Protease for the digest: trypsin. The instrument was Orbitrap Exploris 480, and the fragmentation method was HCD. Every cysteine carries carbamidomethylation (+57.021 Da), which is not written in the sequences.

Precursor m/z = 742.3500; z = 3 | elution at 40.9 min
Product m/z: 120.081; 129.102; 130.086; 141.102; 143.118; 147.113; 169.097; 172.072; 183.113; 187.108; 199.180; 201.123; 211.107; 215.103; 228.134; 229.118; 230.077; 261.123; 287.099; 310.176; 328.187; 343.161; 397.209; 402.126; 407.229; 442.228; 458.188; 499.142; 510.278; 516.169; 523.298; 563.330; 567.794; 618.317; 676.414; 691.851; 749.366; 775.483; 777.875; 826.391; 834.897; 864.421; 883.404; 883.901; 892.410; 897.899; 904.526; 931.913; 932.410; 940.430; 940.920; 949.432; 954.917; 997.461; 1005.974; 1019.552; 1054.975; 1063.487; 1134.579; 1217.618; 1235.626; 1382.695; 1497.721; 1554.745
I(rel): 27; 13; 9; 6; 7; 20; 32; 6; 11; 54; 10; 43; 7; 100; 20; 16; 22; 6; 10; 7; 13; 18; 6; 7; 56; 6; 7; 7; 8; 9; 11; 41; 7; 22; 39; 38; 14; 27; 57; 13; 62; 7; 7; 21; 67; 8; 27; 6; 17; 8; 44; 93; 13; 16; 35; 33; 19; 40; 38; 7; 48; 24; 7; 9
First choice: VDLNDNGDFTDDEVLRPYK
Probability: 99%
Calculated mass: 2224.0284 Da
Cleavages seen: 18 of 18
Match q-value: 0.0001
Precursor neutral mass: 2224.028 Da
Peak assignments:
* 215.103 = b2
* 949.432 = y16^2
* 892.410 = y15^2
* 834.897 = y14^2
* 777.875 = y13^2
* 407.229 = y3
* 187.108 = a2
* 1235.626 = y10
* 940.920 = y16-NH3^2
* 201.123 = int. DL-CO
* 563.330 = y4
* 1063.487 = y18^2
* 676.414 = y5
* 1134.579 = y9
* 691.851 = y11^2
* 1005.974 = y17^2
* 1019.552 = y8
* 120.081 = F immonium
* 904.526 = y7
* 775.483 = y6
* 1382.695 = y11
* 618.317 = y10^2
* 230.077 = int. ND
* 883.901 = y15-NH3^2
* 147.113 = y1
* 228.134 = int. LN
* 1054.975 = y18-NH3^2
* 343.161 = int. DLN
* 997.461 = y17-NH3^2
* 229.118 = int. DL
* 749.366 = y12^2
* 328.187 = b3
* 129.102 = y1-H2O
* 826.391 = y14-NH3^2
* 287.099 = int. DNG
* 1554.745 = y13
* 130.086 = y1-NH3
* 940.430 = y16-H2O^2
* 510.278 = y8^2
* 1497.721 = y12
* 310.176 = y2
* 402.126 = int. DNGD
* 567.794 = y9^2
* 1217.618 = y10-H2O
* 458.188 = int. DLND
* 883.404 = y15-H2O^2
* 172.072 = int. NG
* 261.123 = int. PY
* 442.228 = b4